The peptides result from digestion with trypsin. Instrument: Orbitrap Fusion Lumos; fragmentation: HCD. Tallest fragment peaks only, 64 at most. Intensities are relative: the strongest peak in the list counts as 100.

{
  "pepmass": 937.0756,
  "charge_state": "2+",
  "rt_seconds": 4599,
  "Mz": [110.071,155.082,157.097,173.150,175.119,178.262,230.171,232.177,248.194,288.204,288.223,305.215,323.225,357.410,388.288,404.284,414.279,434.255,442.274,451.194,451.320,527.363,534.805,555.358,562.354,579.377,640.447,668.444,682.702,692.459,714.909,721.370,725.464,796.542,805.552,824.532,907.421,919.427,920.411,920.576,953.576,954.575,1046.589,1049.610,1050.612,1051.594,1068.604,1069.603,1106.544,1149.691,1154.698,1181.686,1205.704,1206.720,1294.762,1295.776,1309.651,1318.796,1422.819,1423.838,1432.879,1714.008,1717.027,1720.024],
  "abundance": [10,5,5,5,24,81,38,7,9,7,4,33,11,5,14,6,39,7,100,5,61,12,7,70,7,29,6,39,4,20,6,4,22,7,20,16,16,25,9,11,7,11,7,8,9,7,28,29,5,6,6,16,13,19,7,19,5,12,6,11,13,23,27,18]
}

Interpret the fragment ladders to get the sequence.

The neutral mass calculated from the precursor m/z 937.0756 and charge 2+ is 1872.137 Da.

y fragments, read from the C-terminus, starting with one water and one proton (19.018):
y1 451.320: +432.302 = K(+304.21)
y2 579.377: +128.057 = Q
y3 692.459: +113.082 = L/I
y4 805.552: +113.093 = L/I
y5 920.576: +115.024 = D
y6 1049.610: +129.034 = E
y? 1205.704: +156.094 = perhaps R, or G + V (order unknown)
y? 1318.796: +113.092 = L/I
What is left from the last y ion to MH+: 554.35 = perhaps H + L/I, after taking off the terminal +304.21 (order unknown)

b series | from N-terminus | start H+ (1.007):
b1 442.274: +441.267 = H with the terminal +304.21
b2 555.358: +113.084 = L/I
b3 668.444: +113.086 = L/I
b4 725.464: +57.020 = G
b5 824.532: +99.068 = V
b6 953.576: +129.044 = E
b7 1068.604: +115.028 = D
b8 1181.686: +113.082 = L/I
b9 1294.762: +113.076 = L/I
b10 1422.819: +128.057 = Q
MH+ less water exceeds the last b ion by 432.31, corresponding to K(+304.21)

So the match is [+304.2071]-HLLGVEDLLQK[+304.2071], and its mass works out to 1872.133 Da. The mass differences alone cannot distinguish L from I.

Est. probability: 99%
Annotated peaks: 110.07 [imm. H]; 157.10 [internal-GV]; 305.22 [whole tag]; 414.28 [a1]; 442.27 [b1]; 451.32 [y1]; 527.36 [a2]; 534.81 [b7 2+]; 555.36 [b2]; 562.35 [y2-NH3]; 579.38 [y2]; 640.45 [a3]; 668.44 [b3]; 692.46 [y3]; 725.46 [b4]; 796.54 [a5]; 805.55 [y4]; 824.53 [b5]; 920.58 [y5]; 953.58 [b6]; 1049.61 [y6]; 1050.61 [y6 iso1]; 1068.60 [b7]; 1069.60 [b7 iso1]; 1181.69 [b8]; 1205.70 [y8]; 1294.76 [b9]; 1318.80 [y9]; 1422.82 [b10]